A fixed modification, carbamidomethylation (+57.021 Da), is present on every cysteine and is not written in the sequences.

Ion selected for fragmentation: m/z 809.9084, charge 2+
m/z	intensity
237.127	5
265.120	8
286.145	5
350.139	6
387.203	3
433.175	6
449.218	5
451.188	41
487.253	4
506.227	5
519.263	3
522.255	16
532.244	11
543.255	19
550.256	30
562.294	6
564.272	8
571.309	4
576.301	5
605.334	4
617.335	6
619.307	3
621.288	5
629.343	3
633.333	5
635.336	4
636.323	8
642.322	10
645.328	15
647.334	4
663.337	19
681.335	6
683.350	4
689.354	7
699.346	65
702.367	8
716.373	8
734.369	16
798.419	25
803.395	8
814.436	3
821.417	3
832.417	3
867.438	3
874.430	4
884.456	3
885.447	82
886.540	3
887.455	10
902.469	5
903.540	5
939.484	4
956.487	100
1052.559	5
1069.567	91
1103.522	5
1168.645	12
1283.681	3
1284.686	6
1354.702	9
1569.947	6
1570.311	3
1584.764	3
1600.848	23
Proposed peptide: TYADVLASVGVTQSAH
Confidence in the match: 99%
Theoretical neutral mass: 1617.7999 Da | Mass error: +1.5 ppm | Share of listed intensity explained: 78% | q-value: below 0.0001 | Observed mass: 1617.802 Da
Fragment ions: y10 (956.487) | y11 (1069.567) | y9 (885.447) | y7 (699.346) | b4 (451.188) | b5 (550.256) | y8 (798.419) | y5 (543.255) | b6 (663.337) | a5 (522.255) | b7 (734.369) | b6-H2O (645.328) | y12 (1168.645) | b5-H2O (532.244) | y6 (642.322) | y14 (1354.702) | b2 (265.120) | b7-H2O (716.373) | b8-H2O (803.395) | y7-H2O (681.335) | b4-H2O (433.175) | int(YAD) (350.139) | y12-NH3^2 (576.301) | b9-H2O (902.469) | a2 (237.127) | y11-NH3 (1052.559) | y13-H2O^2 (633.333) | y13 (1283.681) | b8 (821.417) | y9-H2O (867.438)

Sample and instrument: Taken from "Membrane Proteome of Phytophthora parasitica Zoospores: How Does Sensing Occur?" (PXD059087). The sample was sourced from Phytophthora nicotianae. The study asks which membrane proteins of Phytophthora parasitica zoospores could mediate environmental sensing, and whether they are polarized between flagella and cell body. Flagella and cell bodies were separated by vortexing, enriched for membrane proteins, gel-fractionated into bands and analysed by label-free LC-MS/MS in four biological replicates per fraction. Conditions of this sample: material: zoospore flagella membrane fraction; time: zoospore stage; medium: V8 liquid medium, then 2% water agar for 7 days, zoospores released in water; extract: membrane-enriched (Mem-PER), SDS-PAGE gel band in-gel tryptic digest. Peptides were produced with trypsin as the protease. The instrument used was timsTOF Pro.